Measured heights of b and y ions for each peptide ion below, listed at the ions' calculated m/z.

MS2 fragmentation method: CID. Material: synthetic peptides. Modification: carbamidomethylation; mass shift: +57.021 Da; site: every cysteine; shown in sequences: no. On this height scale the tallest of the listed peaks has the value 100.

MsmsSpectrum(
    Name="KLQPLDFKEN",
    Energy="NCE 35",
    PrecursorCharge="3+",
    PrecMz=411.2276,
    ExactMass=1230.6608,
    mz=[133.061,234.152,262.103,269.137,290.694,326.650,348.208,370.245,383.193,390.198,421.742,431.719,467.298,485.790,495.748,537.267,550.311,552.290,580.382,652.294,695.409,765.378],
    i=[3,14,9,14,57,33,57,11,37,16,4,4,37,5,1,39,11,49,16,100,6,1],
    assignment=["y1","b4^2+","y2","y4^2+","b5^2+","y5^2+","b6^2+","b3","y6^2+","y3","b7^2+","y7^2+","b4","b8^2+","y8^2+","y4","b9^2+","y9^2+","b5","y5","b6","y6"]
)

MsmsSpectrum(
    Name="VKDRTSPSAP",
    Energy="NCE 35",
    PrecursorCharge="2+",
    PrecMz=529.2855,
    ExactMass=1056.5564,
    mz=[228.171,274.140,343.198,458.225,471.754,479.751,499.299,559.272,600.346,715.373,784.431,830.400],
    i=[13,17,17,27,3,57,13,3,23,33,17,100],
    assignment=["b2","y3","b3","y5","b9^2+","y9^2+","b4","y6","b5","y7","b7","y8"]
)

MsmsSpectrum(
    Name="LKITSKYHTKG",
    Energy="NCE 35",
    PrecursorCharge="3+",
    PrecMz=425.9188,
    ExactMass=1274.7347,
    mz=[204.134,242.186,303.156,305.182,336.226,355.270,367.203,410.719,417.758,442.241,461.243,486.287,517.785,536.811,543.350,581.833,605.304,671.445,820.431],
    i=[2,18,8,2,2,5,4,6,4,5,26,3,100,2,1,21,3,3,2],
    assignment=["y2","b2","y5^2+","y3","b6^2+","b3","y6^2+","y7^2+","b7^2+","y4","y8^2+","b8^2+","y9^2+","b9^2+","b5","y10^2+","y5","b6","y7"]
)

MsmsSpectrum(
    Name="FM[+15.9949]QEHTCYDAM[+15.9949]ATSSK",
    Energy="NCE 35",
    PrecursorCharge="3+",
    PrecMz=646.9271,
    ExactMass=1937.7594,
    mz=[234.145,295.111,320.652,321.177,345.139,356.171,395.663,413.684,422.225,423.170,475.678,493.262,495.216,552.212,557.210,575.231,614.724,625.755,640.297,650.242,689.271,694.284,711.334,723.760,759.278,790.319,809.802,822.835,826.361,853.318,896.353,950.349,989.424,1113.413,1149.455,1228.440,1250.503,1299.477],
    i=[2,11,1,9,1,4,5,2,12,5,12,22,7,4,11,6,55,100,23,3,13,15,34,11,16,10,5,74,40,1,27,9,24,3,4,3,2,1],
    assignment=["y2","b2","y6^2+","y3","b5^2+","y7^2+","b6^2+","y8^2+","y4","b3","b7^2+","y5","y9^2+","b4","b8^2+","y10^2+","b9^2+","y11^2+","y6","b10^2+","b5","y12^2+","y7","b11^2+","b12^2+","b6","b13^2+","y14^2+","y8","b14^2+","y15^2+","b7","y9","b8","y10","b9","y11","b10"]
)

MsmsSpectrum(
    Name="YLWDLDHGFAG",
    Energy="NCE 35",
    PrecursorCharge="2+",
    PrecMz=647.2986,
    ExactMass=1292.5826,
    mz=[277.155,302.130,463.234,472.219,488.225,500.730,509.225,565.767,574.264,578.261,603.252,609.783,691.345,716.336,806.372,831.363,943.431,1000.452,1017.442,1130.526,1147.521],
    i=[28,4,11,5,8,14,37,9,14,16,47,39,15,21,3,36,7,2,100,3,12],
    assignment=["b2","y6^2+","b3","b7^2+","y5","b8^2+","y9^2+","y10^2+","b9^2+","b4","y6","b10^2+","b5","y7","b6","y8","b7","b8","y9","y10","b9"]
)

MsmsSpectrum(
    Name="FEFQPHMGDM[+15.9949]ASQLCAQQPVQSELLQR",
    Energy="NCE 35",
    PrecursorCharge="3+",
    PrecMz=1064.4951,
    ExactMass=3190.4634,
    mz=[416.262,424.187,487.713,529.346,535.304,552.245,599.333,654.263,658.388,663.362,698.881,745.420,761.808,778.896,786.357,818.350,835.438,873.479,898.365,899.467,917.397,933.884,942.983,972.547,974.419,978.502,997.913,1052.020,1069.600,1089.446,1110.469,1160.003,1197.659,1203.564,1224.032,1236.481,1267.548,1272.094,1307.518,1320.620,1325.717,1332.070,1384.649,1388.612,1394.550,1396.754,1445.154,1458.183,1509.183,1522.609,1556.785,1635.693,1669.869,1795.724,1866.761,1994.819],
    i=[6,1,2,8,6,3,4,6,6,3,4,24,2,6,7,9,7,21,15,7,2,11,10,9,3,4,50,3,100,2,2,20,35,3,18,3,5,1,10,20,13,11,1,14,4,12,18,2,17,6,11,8,2,3,3,5],
    assignment=["y3","b3","b8^2+","y4","y9^2+","b4","y10^2+","b11^2+","y5","y11^2+","y12^2+","y6","b13^2+","y13^2+","b6","b14^2+","y14^2+","y7","b15^2+","y15^2+","b7","b16^2+","y16^2+","y8","b8","y17^2+","b17^2+","y18^2+","y9","b9","b19^2+","b20^2+","y10","y21^2+","b21^2+","b10","b22^2+","y22^2+","b11","y23^2+","y11","b23^2+","y24^2+","b24^2+","b12","y12","b25^2+","y25^2+","b26^2+","b13","y13","b14","y14","b15","b16","b17"]
)

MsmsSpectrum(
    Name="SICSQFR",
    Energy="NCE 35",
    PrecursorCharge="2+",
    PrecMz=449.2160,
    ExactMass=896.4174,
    mz=[175.119,201.123,322.187,349.158,361.154,405.700,537.278,576.245,697.309,723.313],
    i=[2,23,9,55,11,1,20,4,100,1],
    assignment=["y1","b2","y2","y5^2+","b3","y6^2+","y4","b5","y5","b6"]
)

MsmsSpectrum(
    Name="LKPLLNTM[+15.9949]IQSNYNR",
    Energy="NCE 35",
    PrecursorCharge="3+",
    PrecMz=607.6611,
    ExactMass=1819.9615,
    mz=[242.186,289.162,327.154,391.183,447.725,452.225,464.270,520.812,521.243,565.407,566.268,571.767,584.842,628.358,653.300,679.450,685.379,766.911,780.498,781.359,790.398,823.932,894.443,927.533,1040.617,1041.478],
    i=[14,2,1,3,4,9,4,3,5,5,11,7,13,4,41,4,9,2,2,51,100,3,8,10,7,4],
    assignment=["b2","y2","y5^2+","y6^2+","y7^2+","y3","b8^2+","b9^2+","y8^2+","b5","y4","y9^2+","b10^2+","b11^2+","y5","b6","b12^2+","b13^2+","b7","y6","y13^2+","b14^2+","y7","b8","b9","y8"]
)